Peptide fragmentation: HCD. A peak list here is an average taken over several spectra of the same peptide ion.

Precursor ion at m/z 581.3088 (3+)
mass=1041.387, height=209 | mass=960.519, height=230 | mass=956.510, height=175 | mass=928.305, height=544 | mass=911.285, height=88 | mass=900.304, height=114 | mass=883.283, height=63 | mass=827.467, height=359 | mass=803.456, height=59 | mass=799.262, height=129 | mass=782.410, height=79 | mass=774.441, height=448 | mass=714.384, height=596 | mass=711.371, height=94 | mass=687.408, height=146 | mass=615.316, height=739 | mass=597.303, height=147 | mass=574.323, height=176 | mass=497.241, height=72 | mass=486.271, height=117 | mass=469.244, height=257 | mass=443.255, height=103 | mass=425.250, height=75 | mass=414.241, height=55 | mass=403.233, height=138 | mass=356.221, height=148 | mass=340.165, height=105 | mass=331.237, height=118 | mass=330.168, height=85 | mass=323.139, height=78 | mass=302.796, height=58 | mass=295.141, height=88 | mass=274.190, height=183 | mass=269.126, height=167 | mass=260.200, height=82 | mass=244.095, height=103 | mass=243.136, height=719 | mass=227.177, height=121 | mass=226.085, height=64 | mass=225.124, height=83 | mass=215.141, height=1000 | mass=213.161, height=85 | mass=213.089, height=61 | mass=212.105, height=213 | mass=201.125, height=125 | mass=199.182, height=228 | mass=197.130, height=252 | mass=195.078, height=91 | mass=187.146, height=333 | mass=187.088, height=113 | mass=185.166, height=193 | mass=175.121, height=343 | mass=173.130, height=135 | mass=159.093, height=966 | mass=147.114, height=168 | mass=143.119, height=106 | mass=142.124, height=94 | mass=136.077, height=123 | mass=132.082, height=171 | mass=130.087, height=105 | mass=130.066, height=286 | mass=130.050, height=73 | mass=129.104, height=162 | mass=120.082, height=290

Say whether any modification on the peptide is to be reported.
Nope.

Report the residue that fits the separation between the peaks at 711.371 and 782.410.
They sit 71.039 apart, and that matches alanine (A) (residue mass 71.037).

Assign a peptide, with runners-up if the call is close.
* ITLDPNGAWSLNEAIK [99%]

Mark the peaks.
129.10: y1-H2O, 130.09: y1-NH3, 147.11: y1, 159.09: imm W, 187.15: a2, 197.13: b2-H2O, 215.14: b2, 260.20: y2, 269.13: internal-PNG, 330.17: internal-TLD, 331.24: y3, 340.17: internal-PNGA, 443.26: b4, 574.32: y5, 687.41: y6, 711.37: b7, 774.44: y7, 782.41: b8, 960.52: y8

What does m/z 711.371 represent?
m/z: 711.371 | Ion: b7 | Description: the first 7 residues (ITLDPNG), charge 1+